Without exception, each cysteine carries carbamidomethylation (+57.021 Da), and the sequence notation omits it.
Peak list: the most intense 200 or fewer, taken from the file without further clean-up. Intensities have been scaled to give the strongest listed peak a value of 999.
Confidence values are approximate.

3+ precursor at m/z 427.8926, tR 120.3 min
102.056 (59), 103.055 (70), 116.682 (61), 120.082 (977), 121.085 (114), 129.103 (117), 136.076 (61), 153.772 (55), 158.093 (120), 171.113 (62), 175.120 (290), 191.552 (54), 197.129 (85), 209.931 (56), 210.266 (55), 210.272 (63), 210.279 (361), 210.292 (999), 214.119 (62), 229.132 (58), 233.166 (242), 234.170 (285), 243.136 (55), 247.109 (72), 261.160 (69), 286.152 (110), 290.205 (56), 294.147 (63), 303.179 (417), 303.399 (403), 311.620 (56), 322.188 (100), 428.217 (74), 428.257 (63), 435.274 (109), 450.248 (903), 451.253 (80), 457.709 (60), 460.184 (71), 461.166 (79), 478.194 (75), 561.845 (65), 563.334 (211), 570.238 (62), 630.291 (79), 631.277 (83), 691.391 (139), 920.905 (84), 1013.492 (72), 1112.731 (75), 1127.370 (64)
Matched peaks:
m/z 102.06: imm E
m/z 120.08: imm F
m/z 121.09: imm F iso1
m/z 136.08: imm Y
m/z 158.09: y1-17
m/z 171.11: internal IG
m/z 175.12: y1
m/z 229.13: y2-17
m/z 233.17: internal LF-28
m/z 243.14: internal EI
m/z 261.16: internal LF
m/z 286.15: y3-17
m/z 303.18: y3
m/z 450.25: y4
m/z 451.25: y4 iso1
m/z 460.18: b4-18
m/z 461.17: b4-17
m/z 478.19: b4
m/z 563.33: y5
m/z 630.29: b6-18
m/z 631.28: b6-17
m/z 691.39: y7
Candidate peptides: {"QYGEIGALFGAR": "99%"}
Modified residues: none | Molecular formula: C58H88N16O17 | Monoisotopic mass: 1280.6513 Da | Precursor mass error: +3.6 ppm | Matched intensity: 53% | Cleavages seen: 6 of 11 | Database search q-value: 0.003 | Protein: Rhythmically expressed gene 2 protein (Reg-2, Q94915) | Location: 28-39 | Taxon: Drosophila melanogaster | Observed mass: 1280.656 Da

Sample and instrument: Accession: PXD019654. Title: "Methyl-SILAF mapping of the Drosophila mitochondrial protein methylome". Derived from Drosophila melanogaster. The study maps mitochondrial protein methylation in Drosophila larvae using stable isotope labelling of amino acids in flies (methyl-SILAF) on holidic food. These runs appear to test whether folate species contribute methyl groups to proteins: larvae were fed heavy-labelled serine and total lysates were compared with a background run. Peptides were produced with trypsin as the protease. The fragments were produced by HCD.